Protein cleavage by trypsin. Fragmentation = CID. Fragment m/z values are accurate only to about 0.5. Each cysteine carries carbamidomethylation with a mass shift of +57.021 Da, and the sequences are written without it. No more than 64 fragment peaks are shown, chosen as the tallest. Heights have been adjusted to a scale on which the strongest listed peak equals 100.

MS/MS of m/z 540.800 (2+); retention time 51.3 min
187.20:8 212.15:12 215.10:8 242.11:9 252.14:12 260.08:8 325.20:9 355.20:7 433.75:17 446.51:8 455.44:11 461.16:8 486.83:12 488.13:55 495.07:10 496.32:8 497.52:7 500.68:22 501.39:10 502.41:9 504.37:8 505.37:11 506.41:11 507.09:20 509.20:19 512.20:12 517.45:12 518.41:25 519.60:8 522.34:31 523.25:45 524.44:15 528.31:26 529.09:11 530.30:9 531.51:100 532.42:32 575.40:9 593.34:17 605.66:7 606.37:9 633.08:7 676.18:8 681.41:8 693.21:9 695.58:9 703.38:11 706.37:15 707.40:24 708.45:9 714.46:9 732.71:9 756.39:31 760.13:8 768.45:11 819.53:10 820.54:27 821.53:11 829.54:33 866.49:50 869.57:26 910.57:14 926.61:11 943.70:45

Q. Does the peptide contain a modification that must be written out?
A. Yes, modified as follows: a heavy SILAC label on K9.

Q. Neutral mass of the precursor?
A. Applying (m/z − 1.00728) × 2 yields 1079.585 Da.

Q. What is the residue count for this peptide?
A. A total of 9 residues.

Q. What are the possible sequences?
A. HNDIIYIGK[Label:13C(6)15N(2)]
Match confidence: 0.99

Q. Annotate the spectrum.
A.
  212.15 y2
  325.20 y3
  488.13 y4
  714.46 y6
  829.54 y7
  943.70 y8
  252.14 b2
  593.34 b5
  756.39 b6
  869.57 b7
  575.40 b5-H2O
  926.61 b8 or y8-NH3
  531.51 prec-H2O^2+

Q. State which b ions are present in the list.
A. b2, b5, b6 and b7.